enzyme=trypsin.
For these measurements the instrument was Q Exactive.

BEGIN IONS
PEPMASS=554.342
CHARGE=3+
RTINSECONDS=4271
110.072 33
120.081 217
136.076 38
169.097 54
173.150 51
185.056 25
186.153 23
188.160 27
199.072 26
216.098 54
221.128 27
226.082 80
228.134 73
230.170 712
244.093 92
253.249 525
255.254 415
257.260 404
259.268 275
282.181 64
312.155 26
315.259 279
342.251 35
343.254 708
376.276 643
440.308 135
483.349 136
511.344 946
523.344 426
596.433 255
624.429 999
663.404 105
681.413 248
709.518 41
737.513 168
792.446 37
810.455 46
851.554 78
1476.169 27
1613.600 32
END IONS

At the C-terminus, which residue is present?
K, lysine.

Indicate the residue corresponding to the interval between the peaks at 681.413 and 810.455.
The residue matching the gap of 129.042 is glutamate (E), residue mass 129.043.

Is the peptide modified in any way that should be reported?
Yes, record a TMT 6/10/11-plex tag on the N-terminus and a TMT 6/10/11-plex tag on K11.

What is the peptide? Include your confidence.
[+229.1629]-LPALLNEGTFK[+229.1629]
Certainty: 0.99
Other contenders: nothing close

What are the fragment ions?
120.08 is immonium F, 169.10 is internal PA, 216.10 is internal NE-CO, 226.08 is internal NE-H2O, 228.13 is internal LN, 230.17 is intact tag, 244.09 is internal NE, 282.18 is internal PAL, 315.26 is a1, 343.25 is b1, 376.28 is y1, 440.31 is b2, 483.35 is a3, 511.34 is b3, 523.34 is y2, 596.43 is a4, 624.43 is b4, 663.40 is y4-H2O, 681.41 is y4, 709.52 is a5, 737.51 is b5, 792.45 is y5-H2O, 810.46 is y5, 851.55 is b6

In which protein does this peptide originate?
Chalcone--flavanone isomerase (CHI, P41089, Pisum sativum), residues 210 to 220 (shared; other genes: 1).

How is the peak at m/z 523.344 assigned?
You are looking at y2 at m/z 523.344, which corresponds to the last 2 residues (FK), charge 1+.